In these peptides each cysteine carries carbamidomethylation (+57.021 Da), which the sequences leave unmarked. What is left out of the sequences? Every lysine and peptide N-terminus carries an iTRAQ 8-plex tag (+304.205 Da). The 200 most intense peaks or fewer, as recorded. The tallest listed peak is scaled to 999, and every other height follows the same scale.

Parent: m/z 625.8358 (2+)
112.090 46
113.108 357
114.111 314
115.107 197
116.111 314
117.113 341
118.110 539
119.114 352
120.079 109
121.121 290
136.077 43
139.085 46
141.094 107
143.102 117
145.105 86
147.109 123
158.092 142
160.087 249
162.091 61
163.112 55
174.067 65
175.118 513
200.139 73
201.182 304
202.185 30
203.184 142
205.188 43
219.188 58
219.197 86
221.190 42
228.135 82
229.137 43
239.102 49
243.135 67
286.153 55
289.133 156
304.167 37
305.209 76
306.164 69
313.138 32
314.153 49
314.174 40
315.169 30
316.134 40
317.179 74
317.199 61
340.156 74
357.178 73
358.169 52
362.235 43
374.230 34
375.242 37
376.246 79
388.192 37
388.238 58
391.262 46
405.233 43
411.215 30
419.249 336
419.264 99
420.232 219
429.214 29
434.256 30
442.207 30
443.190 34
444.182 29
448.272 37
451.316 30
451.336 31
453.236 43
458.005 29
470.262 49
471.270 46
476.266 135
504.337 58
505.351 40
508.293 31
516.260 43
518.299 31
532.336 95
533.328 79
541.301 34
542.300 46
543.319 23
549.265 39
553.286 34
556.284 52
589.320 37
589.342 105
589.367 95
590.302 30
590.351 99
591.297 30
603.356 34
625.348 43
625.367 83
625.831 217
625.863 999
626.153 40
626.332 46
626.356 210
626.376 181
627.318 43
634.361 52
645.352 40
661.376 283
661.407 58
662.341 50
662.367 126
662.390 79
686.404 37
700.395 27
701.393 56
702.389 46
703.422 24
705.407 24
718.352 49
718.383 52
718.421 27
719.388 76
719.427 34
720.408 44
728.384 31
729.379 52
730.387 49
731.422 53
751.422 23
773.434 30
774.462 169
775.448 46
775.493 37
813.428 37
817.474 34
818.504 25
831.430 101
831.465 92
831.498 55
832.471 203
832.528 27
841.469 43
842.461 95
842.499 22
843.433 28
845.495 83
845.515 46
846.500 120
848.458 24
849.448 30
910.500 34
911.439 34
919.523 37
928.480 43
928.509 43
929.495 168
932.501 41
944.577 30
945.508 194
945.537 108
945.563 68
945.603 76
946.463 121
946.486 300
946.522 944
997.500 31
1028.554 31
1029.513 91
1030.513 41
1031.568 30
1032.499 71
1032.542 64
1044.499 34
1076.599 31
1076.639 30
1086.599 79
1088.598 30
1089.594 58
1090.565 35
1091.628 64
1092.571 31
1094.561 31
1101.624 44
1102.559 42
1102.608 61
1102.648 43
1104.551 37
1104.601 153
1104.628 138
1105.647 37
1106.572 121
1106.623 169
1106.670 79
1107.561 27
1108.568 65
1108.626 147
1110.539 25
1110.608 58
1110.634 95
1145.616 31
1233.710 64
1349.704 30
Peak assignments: 175.12 -> y1 | 304.17 -> y2 | 718.35 -> y5 | 831.43 -> y6 | 420.23 -> b1 | 533.33 -> b2 | 662.37 -> b3 | 848.46 -> b4 | 158.09 -> y1-NH3 | 286.15 -> y2-H2O | 813.43 -> y6-H2O | 929.50 -> b5-H2O | 634.36 -> a3 | 113.11 -> reporter ion | 114.11 -> reporter ion | 115.11 -> reporter ion | 116.11 -> reporter ion | 117.11 -> reporter ion | 118.11 -> reporter ion | 119.11 -> reporter ion | 121.12 -> reporter ion
Matches: {"DLEWVER": "85%"}
Molecular formula: C49[13C]7H87N14[15N]O17
Bond coverage: 6 of 6
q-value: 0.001
Protein: Probable rRNA-processing protein EBP2 (Ebna1bp2, Q9D903)
Residues: 63-69
Taxon: Mus musculus
Order taken from the database: none
Likely interfering peptide: NIELAVMR/2 at m/z 625.36, with 476.27 -> y4 | 532.34 -> b2 | 661.38 -> b3 | 774.46 -> b4 | 944.58 -> b6

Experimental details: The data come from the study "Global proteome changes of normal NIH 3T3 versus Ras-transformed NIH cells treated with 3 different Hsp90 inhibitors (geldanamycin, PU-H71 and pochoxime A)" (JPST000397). Sample organism: Mus musculus. Experimental condition: material: cultured fibroblast cells; time: 24 h treatment; medium: DMEM with 10% fetal bovine serum; mixed in run: normal NIH-3T3 and Ras-transformed NIH-3T3 cells treated with vehicle (DMSO), geldanamycin, PU-H71 or pochoxime A. Digested with trypsin. The mass spectrometer used for acquisition was TripleTOF 5600.